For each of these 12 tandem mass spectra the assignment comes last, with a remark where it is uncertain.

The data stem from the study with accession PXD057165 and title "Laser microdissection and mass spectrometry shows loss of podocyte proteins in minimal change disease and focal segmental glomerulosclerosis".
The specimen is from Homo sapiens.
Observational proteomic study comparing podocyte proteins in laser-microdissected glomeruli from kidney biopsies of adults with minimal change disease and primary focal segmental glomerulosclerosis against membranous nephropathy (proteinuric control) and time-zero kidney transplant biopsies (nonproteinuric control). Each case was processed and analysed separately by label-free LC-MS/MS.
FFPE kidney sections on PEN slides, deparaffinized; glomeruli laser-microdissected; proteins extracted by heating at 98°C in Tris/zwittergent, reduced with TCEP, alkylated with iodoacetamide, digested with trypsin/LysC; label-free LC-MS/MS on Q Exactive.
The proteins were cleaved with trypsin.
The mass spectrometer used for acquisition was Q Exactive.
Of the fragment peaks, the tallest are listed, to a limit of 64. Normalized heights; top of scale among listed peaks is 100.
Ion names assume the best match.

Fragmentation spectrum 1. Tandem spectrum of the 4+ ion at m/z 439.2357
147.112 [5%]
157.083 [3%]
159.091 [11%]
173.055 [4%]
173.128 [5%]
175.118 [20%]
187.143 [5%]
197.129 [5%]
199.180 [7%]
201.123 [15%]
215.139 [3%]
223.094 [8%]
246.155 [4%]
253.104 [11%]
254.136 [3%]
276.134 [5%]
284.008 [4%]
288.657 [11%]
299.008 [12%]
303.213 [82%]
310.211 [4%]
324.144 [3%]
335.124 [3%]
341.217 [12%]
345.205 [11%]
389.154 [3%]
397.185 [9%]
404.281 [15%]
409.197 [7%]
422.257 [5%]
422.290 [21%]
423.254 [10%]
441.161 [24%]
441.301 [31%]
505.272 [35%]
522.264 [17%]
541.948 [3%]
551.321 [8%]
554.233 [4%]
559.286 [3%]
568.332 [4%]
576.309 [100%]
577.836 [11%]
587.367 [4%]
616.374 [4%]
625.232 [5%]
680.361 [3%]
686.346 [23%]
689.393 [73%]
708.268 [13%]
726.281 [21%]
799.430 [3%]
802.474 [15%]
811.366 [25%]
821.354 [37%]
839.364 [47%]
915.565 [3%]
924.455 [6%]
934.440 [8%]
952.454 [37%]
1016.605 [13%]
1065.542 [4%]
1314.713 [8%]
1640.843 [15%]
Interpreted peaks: 175.118 = y1, 303.213 = y2, 689.393 = y5, 345.205 = y5²⁺, 802.474 = y6, 952.454 = b8, 1065.542 = b9, 934.440 = b8-H2O, 924.455 = a8, 159.091 = imm W
Call: SDQWKPLN[-17.0265]LEEKKR
How sure: very low, 20%
Alternative assignments: SDQ[-17.0265]WKPLNLEEKKR (very low, 10%); none of these (moderate, 70%)
These differ only in where the modification sits.

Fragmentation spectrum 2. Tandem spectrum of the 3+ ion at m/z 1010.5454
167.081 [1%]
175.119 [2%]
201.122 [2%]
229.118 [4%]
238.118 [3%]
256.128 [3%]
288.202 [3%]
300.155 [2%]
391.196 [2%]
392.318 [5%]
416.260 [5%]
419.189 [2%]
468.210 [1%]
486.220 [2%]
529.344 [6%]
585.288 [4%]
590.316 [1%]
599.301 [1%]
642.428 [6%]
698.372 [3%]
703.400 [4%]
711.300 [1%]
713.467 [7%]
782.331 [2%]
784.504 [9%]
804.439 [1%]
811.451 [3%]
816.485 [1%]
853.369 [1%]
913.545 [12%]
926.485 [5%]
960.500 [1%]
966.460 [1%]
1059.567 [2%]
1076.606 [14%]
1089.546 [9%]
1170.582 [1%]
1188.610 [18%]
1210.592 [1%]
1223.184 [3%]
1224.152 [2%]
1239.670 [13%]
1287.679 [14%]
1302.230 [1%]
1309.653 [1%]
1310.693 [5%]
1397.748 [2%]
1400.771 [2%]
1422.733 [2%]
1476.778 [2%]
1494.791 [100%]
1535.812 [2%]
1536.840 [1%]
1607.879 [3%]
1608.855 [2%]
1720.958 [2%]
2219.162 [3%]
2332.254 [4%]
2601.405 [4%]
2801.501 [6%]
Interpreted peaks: no assignments
Call: no reliable match

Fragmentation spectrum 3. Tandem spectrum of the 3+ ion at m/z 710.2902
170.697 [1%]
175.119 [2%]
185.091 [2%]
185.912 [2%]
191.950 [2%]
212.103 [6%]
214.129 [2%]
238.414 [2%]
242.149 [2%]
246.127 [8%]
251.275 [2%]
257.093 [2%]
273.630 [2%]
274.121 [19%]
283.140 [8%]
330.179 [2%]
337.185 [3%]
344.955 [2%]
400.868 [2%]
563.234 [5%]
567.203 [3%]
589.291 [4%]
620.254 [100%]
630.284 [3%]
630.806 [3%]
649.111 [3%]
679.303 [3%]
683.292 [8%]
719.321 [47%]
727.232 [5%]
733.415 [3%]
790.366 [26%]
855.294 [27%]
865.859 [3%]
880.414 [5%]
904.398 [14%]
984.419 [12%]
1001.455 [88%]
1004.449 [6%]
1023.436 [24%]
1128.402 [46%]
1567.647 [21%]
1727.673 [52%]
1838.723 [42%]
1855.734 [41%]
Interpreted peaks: 175.119 = y1, 563.234 = y4, 620.254 = y5, 719.321 = y6, 790.366 = y7, 904.398 = y8, 1001.455 = y9, 683.292 = y12²⁺, 1567.647 = y14, 1727.673 = y15, 1855.734 = y16, 274.121 = b2, 1128.402 = b9, 984.419 = y9-NH3, 1838.723 = y16-NH3, 246.127 = a2, 212.103 = internal-PN, 283.140 = internal-PNA
Call: LC[+57.0215]QC[+57.0215]SDNIDPNAVGNC[+57.0215]NR + a sodium ion in place of a proton (+21.982 Da) (site open)
How sure: high, 90%
Source protein: Laminin subunit gamma-1 (LAMC1, P11047)

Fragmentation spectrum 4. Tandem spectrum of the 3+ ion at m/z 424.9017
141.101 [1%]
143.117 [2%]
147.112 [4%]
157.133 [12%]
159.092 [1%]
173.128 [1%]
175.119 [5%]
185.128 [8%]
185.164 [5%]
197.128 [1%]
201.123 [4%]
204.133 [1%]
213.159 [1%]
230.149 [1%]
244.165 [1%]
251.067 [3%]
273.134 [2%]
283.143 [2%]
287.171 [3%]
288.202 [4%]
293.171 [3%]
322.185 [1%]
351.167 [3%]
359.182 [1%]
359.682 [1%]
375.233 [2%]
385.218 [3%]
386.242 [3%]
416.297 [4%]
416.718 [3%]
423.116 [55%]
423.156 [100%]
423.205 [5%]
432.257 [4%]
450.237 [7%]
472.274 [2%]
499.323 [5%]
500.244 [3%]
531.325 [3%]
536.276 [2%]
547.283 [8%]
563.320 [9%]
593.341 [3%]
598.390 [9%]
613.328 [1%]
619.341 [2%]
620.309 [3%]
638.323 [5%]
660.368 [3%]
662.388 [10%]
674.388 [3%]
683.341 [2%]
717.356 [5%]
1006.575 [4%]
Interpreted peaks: 147.112 = y1, 416.297 = y3, 531.325 = y4, 660.368 = y5, 385.218 = b3, 500.244 = b4, 613.328 = b5, 201.123 = a2
Call: DIRN[+0.9840]LEDIRK
How sure: high, 85%
Alternative assignments: none of these (very low, 15%)
Intensity explained: 7%; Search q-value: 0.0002; Source protein: Laminin subunit gamma-1 (LAMC1, P11047)

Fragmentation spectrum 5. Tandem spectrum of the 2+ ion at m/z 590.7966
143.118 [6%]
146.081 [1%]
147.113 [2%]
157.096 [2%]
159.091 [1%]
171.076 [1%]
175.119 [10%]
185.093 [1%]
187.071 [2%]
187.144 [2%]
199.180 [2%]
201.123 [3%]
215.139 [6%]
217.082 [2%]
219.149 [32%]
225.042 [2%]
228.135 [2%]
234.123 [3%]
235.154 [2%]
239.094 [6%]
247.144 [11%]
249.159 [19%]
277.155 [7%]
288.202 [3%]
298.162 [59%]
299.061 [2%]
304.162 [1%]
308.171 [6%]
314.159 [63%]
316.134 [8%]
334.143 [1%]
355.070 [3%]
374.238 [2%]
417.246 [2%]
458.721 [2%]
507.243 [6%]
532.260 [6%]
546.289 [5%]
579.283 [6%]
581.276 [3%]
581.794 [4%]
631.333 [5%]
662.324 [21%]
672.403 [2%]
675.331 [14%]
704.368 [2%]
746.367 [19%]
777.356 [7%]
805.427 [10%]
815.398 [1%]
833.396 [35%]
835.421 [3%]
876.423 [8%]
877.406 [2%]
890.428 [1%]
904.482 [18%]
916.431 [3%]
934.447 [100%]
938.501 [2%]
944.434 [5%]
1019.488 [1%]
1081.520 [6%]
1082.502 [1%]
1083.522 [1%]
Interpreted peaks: 175.119 = y1, 304.162 = y2, 417.246 = y3, 546.289 = y4, 675.331 = y5, 746.367 = y6, 833.396 = y7, 934.447 = y8, 1081.520 = y9, 247.144 = b2, 916.431 = y8-H2O, 458.721 = y8-H2O²⁺, 532.260 = y9-H2O²⁺, 219.149 = a2, 581.794 = prec-H2O²⁺
Call: VFTSAEELER
How sure: very high, 99%
Intensity explained: 43%; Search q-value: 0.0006; Termini: one end was not made by the enzyme

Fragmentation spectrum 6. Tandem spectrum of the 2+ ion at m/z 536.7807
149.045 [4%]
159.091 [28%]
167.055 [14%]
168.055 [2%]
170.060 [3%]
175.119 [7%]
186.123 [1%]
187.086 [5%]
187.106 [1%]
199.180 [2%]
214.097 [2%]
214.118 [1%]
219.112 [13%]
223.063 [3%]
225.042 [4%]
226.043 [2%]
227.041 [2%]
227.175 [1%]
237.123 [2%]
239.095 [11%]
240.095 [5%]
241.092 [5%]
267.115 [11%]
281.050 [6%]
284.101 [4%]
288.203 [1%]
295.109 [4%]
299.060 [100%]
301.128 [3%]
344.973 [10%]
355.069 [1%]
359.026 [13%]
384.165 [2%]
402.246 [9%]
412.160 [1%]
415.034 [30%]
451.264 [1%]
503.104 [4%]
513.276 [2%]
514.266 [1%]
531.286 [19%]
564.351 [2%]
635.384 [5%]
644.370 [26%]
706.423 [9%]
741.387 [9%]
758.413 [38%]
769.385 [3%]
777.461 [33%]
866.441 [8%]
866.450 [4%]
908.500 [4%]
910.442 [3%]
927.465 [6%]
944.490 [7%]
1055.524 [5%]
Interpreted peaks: 175.119 = y1, 288.203 = y2, 402.246 = y3, 531.286 = y4, 644.370 = y5, 758.413 = y6, 944.490 = y7, 513.276 = y4-H2O, 514.266 = y4-NH3, 741.387 = y6-NH3, 927.465 = y7-NH3, 412.160 = b4-NH3, 159.091 = imm W
Call: GAWNLENLR
How sure: very high, 99%
Intensity explained: 31%; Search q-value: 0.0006; Source protein: Nestin (NES, P48681); Termini: one end was not made by the enzyme

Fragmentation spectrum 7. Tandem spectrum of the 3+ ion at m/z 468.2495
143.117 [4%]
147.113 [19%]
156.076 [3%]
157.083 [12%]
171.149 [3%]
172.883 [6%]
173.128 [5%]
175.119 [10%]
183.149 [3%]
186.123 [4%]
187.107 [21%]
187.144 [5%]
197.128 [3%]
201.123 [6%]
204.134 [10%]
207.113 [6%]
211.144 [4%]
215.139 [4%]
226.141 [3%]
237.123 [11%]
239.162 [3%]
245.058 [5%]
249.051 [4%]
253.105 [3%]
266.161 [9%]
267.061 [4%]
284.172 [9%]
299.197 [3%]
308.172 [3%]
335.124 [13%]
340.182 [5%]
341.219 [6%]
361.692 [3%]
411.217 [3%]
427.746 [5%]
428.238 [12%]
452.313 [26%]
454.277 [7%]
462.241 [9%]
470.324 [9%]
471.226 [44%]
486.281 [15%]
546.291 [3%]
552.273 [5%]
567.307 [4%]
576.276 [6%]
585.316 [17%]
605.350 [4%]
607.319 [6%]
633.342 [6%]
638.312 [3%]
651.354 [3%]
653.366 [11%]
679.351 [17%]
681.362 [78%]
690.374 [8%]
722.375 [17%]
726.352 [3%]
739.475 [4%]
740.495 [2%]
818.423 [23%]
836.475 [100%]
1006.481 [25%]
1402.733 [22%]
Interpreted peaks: 147.113 = y1, 284.172 = y2, 454.277 = y4, 585.316 = y5, 722.375 = y6, 361.692 = y6²⁺, 245.058 = b2, 471.226 = b4, 681.362 = b6, 818.423 = b7, 1006.481 = b9, 266.161 = y2-H2O, 653.366 = a6, 462.241 = prec-H2O³⁺, 1402.733 = prec, 308.172 = internal-GLH
Call: M[+15.9949]D[-18.0106]LLPLHMGLHK
How sure: high, 90%
Intensity explained: 43%; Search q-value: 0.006; Source protein: Protein-glutamine gamma-glutamyltransferase 2 (TGM2, P21980)

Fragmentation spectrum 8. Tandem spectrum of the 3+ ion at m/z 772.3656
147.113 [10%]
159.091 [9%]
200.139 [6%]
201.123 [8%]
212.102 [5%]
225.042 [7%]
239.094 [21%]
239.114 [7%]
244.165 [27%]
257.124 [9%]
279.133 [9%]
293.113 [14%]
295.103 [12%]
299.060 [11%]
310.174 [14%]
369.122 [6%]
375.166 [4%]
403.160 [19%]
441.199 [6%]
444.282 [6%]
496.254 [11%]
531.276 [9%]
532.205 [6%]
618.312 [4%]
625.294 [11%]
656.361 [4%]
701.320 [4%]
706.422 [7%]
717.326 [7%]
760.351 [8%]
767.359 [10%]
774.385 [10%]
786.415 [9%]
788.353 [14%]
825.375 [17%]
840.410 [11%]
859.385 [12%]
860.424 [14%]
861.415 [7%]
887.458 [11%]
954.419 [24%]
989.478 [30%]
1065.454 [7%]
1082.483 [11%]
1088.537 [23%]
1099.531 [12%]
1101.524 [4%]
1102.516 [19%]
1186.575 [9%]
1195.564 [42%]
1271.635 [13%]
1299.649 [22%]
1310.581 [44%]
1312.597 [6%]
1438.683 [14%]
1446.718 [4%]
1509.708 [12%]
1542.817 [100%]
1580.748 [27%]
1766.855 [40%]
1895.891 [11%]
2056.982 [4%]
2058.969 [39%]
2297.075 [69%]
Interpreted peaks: 147.113 = y1, 310.174 = y2, 496.254 = y3, 625.294 = y4, 825.375 = y6, 954.419 = y7, 1082.483 = y8, 1195.564 = y9, 1310.581 = y10, 1438.683 = y11, 1509.708 = y12, 1580.748 = y13, 840.410 = y14²⁺, 1766.855 = y15, 1895.891 = y16, 2058.969 = y17, 257.124 = b2, 1065.454 = y8-NH3, 239.114 = b2-H2O, 403.160 = b3-NH3, 532.205 = b4-NH3, 717.326 = b6-H2O, 788.353 = b7-H2O, 859.385 = b8-H2O, 1102.516 = b10-H2O, 200.139 = internal-AK, 293.113 = internal-YE, 159.091 = imm W
Call: QQYESVAAKN[+0.9840]LQEAEEWYK
How sure: high, 95%
Intensity explained: 48%; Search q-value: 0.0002; Source protein: Vimentin (VIM, P08670)

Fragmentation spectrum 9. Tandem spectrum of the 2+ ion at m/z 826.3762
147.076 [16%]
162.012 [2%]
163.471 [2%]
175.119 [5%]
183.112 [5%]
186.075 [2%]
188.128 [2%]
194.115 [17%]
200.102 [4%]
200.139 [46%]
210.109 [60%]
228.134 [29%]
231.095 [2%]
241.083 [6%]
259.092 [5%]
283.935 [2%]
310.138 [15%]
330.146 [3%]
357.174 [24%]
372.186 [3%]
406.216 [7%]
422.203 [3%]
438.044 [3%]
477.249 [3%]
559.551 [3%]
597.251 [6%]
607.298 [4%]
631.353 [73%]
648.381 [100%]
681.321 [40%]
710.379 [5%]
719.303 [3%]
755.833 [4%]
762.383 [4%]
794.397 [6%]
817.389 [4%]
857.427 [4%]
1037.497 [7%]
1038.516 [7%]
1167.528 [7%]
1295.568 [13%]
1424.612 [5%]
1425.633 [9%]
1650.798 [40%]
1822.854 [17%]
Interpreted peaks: 147.076 = y1, 310.138 = y2, 681.321 = y6, 794.397 = y7, 1037.497 = y9, 1295.568 = y11, 1424.612 = y12, 228.134 = b2, 357.174 = b3, 607.298 = b11²⁺, 597.251 = b5-H2O, 200.139 = a2, 372.186 = internal-GKGE
Call: NLEEEENLGKGEYQ
How sure: very high, 99%
Intensity explained: 34%; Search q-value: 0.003; Source protein: Nestin (NES, P48681); Termini: one end was not made by the enzyme

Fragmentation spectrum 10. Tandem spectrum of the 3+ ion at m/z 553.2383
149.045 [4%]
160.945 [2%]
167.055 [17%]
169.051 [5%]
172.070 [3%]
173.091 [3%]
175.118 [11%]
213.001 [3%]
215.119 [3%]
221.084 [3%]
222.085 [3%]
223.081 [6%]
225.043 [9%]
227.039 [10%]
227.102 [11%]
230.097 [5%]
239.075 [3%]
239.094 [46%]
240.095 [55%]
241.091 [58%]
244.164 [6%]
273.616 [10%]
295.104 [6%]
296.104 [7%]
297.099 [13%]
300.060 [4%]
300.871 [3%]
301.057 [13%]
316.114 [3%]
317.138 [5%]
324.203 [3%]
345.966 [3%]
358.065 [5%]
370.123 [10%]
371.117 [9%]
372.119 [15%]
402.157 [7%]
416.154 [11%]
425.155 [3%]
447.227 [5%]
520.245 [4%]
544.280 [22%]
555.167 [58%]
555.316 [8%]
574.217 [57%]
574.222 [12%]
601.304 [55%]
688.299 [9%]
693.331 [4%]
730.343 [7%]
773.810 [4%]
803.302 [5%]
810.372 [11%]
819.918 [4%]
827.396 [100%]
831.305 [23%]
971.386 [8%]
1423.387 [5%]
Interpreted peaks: 175.118 = y1, 447.227 = y4, 544.280 = y5, 601.304 = y6, 730.343 = y7, 827.396 = y8, 317.138 = b2, 574.222 = b4, 831.305 = b6, 416.154 = b6²⁺, 810.372 = y8-NH3, 803.302 = a6
Call: C[+57.0215]RPC[+57.0215]PC[+57.0215]PEGPGSQR
How sure: very high, 99%
Intensity explained: 33%; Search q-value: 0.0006; Source protein: Laminin subunit beta-2 (LAMB2, P55268); Termini: one end was not made by the enzyme

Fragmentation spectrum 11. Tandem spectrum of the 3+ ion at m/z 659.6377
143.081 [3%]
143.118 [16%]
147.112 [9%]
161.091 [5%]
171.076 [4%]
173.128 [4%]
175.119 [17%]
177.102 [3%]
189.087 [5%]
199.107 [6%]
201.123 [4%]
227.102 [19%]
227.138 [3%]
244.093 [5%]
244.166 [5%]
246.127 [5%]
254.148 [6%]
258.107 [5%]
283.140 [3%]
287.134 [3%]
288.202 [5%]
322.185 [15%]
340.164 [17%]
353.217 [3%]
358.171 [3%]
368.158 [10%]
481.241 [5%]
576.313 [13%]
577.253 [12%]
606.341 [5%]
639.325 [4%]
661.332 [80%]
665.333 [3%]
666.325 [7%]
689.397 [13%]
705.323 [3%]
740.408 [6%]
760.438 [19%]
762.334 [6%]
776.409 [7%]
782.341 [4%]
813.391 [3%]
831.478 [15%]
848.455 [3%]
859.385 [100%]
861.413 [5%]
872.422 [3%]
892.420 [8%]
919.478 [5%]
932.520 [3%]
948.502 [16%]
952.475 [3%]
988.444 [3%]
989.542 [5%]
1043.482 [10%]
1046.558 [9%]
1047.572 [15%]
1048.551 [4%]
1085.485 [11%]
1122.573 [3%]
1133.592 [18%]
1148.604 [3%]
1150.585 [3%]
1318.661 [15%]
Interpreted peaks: 175.119 = y1, 577.253 = y5, 705.323 = y6, 762.334 = y7, 859.385 = y8, 988.444 = y9, 1085.485 = y10, 368.158 = b2, 481.241 = b3, 666.325 = b5, 892.420 = b7, 177.102 = a1, 340.164 = a2, 283.140 = internal-QGP, 287.134 = internal-QGT
Call: [+57.0215]-FYLQGPEPEPGQGTEDR
How sure: moderate, 70%
Alternative assignments: none of these (very low, 30%)

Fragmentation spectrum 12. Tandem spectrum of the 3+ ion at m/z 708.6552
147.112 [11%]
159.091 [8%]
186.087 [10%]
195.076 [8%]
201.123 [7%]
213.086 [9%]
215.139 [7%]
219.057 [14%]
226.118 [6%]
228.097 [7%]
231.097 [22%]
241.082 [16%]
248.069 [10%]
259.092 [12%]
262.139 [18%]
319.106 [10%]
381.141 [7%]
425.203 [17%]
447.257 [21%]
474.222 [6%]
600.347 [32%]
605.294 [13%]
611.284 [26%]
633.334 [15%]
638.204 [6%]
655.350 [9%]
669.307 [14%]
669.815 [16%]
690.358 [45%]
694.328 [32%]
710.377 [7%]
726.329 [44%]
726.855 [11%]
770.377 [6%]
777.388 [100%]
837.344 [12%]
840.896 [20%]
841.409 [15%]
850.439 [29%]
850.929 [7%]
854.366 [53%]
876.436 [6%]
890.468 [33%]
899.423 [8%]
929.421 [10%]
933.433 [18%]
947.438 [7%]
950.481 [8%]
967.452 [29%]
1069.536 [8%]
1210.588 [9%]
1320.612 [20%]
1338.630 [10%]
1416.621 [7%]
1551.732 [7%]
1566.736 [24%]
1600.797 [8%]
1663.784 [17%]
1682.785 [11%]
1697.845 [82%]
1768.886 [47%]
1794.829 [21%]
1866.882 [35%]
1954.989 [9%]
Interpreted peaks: 147.112 = y1, 262.139 = y2, 425.203 = y3, 611.284 = y4, 854.366 = y6, 967.452 = y7, 605.294 = y9²⁺, 1338.630 = y10, 669.815 = y10²⁺, 1566.736 = y12, 840.896 = y13²⁺, 1794.829 = y14, 933.433 = y15²⁺, 259.092 = b2, 837.344 = y6-NH3, 1320.612 = y10-H2O, 241.082 = b2-H2O, 231.097 = a2, 159.091 = imm W
Call: EEANNDLENKIQDWYDK
How sure: very high, 99%
Intensity explained: 31%; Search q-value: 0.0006; Source protein: Keratin, type I cytoskeletal 9 (KRT9, P35527); Termini: one end was not made by the enzyme